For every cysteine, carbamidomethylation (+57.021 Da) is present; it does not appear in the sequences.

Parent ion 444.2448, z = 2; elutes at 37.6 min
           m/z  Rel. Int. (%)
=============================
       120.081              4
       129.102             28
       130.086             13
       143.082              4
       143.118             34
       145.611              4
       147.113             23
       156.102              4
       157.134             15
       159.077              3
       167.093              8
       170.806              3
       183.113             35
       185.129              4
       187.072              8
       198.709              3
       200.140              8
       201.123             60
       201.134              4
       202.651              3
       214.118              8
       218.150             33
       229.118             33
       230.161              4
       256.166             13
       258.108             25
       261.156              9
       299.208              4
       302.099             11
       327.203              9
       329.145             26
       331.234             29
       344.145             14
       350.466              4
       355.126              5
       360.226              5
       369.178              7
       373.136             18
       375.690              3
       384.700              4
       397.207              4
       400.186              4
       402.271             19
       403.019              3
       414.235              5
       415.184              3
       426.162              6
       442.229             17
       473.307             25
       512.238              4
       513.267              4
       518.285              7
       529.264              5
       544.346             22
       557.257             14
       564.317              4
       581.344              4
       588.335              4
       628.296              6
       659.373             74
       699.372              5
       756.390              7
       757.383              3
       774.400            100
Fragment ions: 147.113 y1, 218.150 y2, 331.234 y3, 402.271 y4, 473.307 y5, 544.346 y6, 659.373 y7, 774.400 y8, 229.118 b2, 344.145 b3, 415.184 b4, 557.257 b6, 129.102 y1-18, 130.086 y1-17, 200.140 y2-18, 756.390 y8-18, 201.123 a2, 529.264 a6, 143.082 internal-AA, 157.134 internal-AL-28, 159.077 internal-DA-28, 185.129 internal-AL, 187.072 internal-DA, 214.118 internal-AAA, 256.166 internal-AAL, 258.108 internal-DAA, 302.099 internal-DDA, 327.203 internal-AAAL, 329.145 internal-DAAA, 373.136 internal-DDAA
Sequences that fit:
- LDDAAALAK [0.99]
Mods: none; Chemical formula: C38H66N10O14; Theoretical neutral mass: 886.4760 Da; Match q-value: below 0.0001; Precursor neutral mass: 886.475 Da

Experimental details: Enzymatic digestion was performed using trypsin. The measurements used Orbitrap Exploris 480 as the mass spectrometer and HCD for fragmentation.